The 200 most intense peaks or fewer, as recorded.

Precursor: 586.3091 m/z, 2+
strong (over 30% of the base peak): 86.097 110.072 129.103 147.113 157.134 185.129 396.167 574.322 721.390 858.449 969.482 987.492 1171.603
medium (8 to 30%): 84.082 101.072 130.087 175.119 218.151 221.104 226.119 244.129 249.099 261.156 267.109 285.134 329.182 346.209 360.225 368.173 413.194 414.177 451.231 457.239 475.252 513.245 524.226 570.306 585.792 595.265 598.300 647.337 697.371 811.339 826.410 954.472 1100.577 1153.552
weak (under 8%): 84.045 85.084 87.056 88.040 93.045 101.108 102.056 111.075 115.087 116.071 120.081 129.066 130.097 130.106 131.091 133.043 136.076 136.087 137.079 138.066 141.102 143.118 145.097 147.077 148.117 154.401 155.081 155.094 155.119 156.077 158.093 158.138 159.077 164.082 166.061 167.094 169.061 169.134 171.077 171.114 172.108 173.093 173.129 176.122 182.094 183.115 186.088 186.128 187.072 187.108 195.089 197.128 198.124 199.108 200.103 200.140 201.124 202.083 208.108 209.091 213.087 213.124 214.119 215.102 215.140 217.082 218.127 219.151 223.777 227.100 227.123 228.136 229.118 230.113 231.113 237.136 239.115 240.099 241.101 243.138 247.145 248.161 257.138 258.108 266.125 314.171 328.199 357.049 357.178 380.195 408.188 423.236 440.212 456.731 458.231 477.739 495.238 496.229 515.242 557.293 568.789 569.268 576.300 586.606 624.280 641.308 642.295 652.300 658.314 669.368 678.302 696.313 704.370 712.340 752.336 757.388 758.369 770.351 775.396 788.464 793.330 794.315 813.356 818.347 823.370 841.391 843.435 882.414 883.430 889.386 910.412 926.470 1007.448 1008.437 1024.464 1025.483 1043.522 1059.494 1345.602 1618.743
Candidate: AIEHFVEQAK, near certain
Mods: none
Precursor error: +0.3 ppm
Share of listed intensity explained: 67%
Order not shown by the fragments: none
Fragment matches: {"858.45": "y7", "157.13": "a2", "129.10": "y1-H2O", "110.07": "Imm-H", "721.39": "y6", "987.49": "y8", "147.11": "y1", "969.48": "y8-H2O", "396.17": "int(EHF-H2O)", "86.10": "Imm-L/I", "185.13": "b2", "574.32": "y5", "130.09": "y1-NH3", "84.08": "Imm-K-NH3", "475.25": "y4", "218.15": "y2", "267.11": "int(EH)", "249.10": "int(EH-H2O)", "451.23": "b4", "598.30": "b5", "826.41": "b7", "697.37": "b6", "1100.58": "y9", "101.07": "Imm-Q", "346.21": "y3", "414.18": "int(EHF)", "954.47": "b8", "285.13": "int(HF)", "513.25": "int(EHFV)", "570.31": "a5", "457.24": "y4-H2O", "329.18": "y3-NH3", "423.24": "a4", "84.05": "Imm-E-H2O", "200.14": "y2-H2O", "328.20": "y3-H2O", "102.06": "Imm-E", "258.11": "int(EQ)", "201.12": "y2-NH3", "257.14": "int(HF-CO)", "158.14": "a2 iso1", "219.15": "int(FV-CO)", "239.12": "int(EH-CO)", "120.08": "Imm-F", "314.17": "b3", "111.08": "Imm-H iso1", "200.10": "int(QA)", "247.15": "int(FV)", "130.11": "y1-H2O iso1", "557.29": "y5-NH3", "240.10": "int(EQ-H2O)", "380.20": "int(IEH)", "357.18": "int(VEQ)", "458.23": "y4-NH3", "148.12": "y1 iso1", "477.74": "b8^2", "704.37": "y6-NH3", "101.11": "Imm-K", "230.11": "int(EQ-CO)", "172.11": "int(QA-CO)", "229.12": "int(VE)", "926.47": "a8", "131.09": "y1-NH3 iso1", "85.08": "Imm-K-NH3 iso1", "241.10": "int(EQ-H2O) iso1"}

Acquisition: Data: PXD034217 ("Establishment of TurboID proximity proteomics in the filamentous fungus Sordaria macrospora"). The material is from Sordaria macrospora. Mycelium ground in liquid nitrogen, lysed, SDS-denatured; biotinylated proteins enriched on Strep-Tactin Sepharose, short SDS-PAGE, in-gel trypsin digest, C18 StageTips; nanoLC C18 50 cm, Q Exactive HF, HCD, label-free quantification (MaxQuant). Sample conditions: material: mycelium; medium: Sordaria Westergaard's medium with 50 nM biotin and 40 mg/L arginine; time: 4 days growth; treatment: biotin boost 10 µM, 30 min; extract: biotin affinity purification (Strep-Tactin). The digest was prepared with trypsin. Spectrometer: Q Exactive HF. Fragment peaks have been charge-reduced to 1+ wherever their charge could be determined.